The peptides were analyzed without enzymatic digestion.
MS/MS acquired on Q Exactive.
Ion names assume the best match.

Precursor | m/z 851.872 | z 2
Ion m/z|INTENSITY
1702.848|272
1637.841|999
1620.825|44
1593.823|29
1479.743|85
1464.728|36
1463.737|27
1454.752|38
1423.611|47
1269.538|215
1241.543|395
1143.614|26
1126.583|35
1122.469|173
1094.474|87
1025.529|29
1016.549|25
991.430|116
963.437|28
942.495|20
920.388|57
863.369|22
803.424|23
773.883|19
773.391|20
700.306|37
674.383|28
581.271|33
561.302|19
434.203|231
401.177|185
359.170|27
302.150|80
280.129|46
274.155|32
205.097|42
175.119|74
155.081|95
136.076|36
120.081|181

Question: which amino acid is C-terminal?
Glycine, G.

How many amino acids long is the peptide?
It contains 16 residues.

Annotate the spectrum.
y3 +FGG at 280.129, y5 +PG at 434.203, y6 +F at 581.271, b3 +RED at 401.177, b6 +PMA at 700.306, b7 +Y at 863.369, b8 +G at 920.388, b9 +A at 991.430, b10 +M at 1122.469, b11 +F at 1269.538, b13 +PG at 1423.611, a9 at 963.437, a10 at 1094.474, a11 at 1241.543, internal FPG at 302.150, internal PGFG at 359.170, imm. F at 120.081, imm. Y at 136.076

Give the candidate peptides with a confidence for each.
REDPMAYGAMFPGFGG, probability 0.99

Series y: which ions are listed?
y3, y5 and y6.